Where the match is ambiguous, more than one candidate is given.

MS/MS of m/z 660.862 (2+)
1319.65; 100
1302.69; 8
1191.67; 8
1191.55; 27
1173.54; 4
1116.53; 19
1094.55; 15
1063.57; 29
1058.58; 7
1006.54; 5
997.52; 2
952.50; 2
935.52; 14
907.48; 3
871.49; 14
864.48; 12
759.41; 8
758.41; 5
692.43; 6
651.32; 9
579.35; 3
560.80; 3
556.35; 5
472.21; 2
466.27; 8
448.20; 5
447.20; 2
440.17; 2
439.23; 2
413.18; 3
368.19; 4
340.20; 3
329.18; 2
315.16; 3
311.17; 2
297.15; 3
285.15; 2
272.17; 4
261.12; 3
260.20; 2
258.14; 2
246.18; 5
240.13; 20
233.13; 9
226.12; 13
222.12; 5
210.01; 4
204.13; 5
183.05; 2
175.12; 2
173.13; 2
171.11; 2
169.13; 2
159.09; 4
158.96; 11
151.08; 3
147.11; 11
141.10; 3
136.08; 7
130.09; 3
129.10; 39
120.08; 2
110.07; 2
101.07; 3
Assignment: EKGAAGDLLGYVK
Match confidence: 0.99
Molecular formula: C59H97N15O19 | Theoretical neutral mass: 1319.7085 Da | Share of listed intensity explained: 35% | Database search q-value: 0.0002 | From protein: Polymerase nucleotidyl transferase domain-containing protein (NCAV_1218, A0A2K5ARX8) | Organism: Candidatus Nitrosocaldus | Residues whose order the peaks leave open: G6-D7, G10-Y11
Fragment matches:
129.10,y1-H2O
130.09,y1-NH3
136.08,immonium Y
147.11,y1
240.13,b2-H2O
246.18,y2
258.14,b2
297.15,b3-H2O
315.16,b3
368.19,b4-H2O
439.23,b5-H2O
466.27,y4
579.35,y5
692.43,y6
864.48,y8
935.52,y9
1006.54,y10
1063.57,y11
1191.67,y12

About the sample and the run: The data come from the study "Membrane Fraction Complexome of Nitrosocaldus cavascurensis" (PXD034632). Species: Candidatus Nitrosocaldus cavascurensis. The study investigates the subunit composition of the archaeal ammonia monooxygenase (AMO) complex using blue-native PAGE complexome profiling of membrane protein complexes. This dataset covers the thermophilic ammonia-oxidizing archaeon Nitrosocaldus cavascurensis, grown as a bioreactor batch culture; selected gel bands from one membrane preparation were analysed by mass spectrometry. Conditions of this sample: material: cell membrane fraction; medium: freshwater medium with 1 mM ammonium chloride and 1 mM pyruvate; setting: bioreactor batch culture at 68 °C, pH 7.0; extract: n-dodecyl-beta-D-maltoside solubilized membrane proteins, blue-native PAGE gel bands. The digest was prepared with trypsin. The peptides were measured on Q Exactive HF. Fragments with a clear isotope pattern were recalculated as singly charged ions.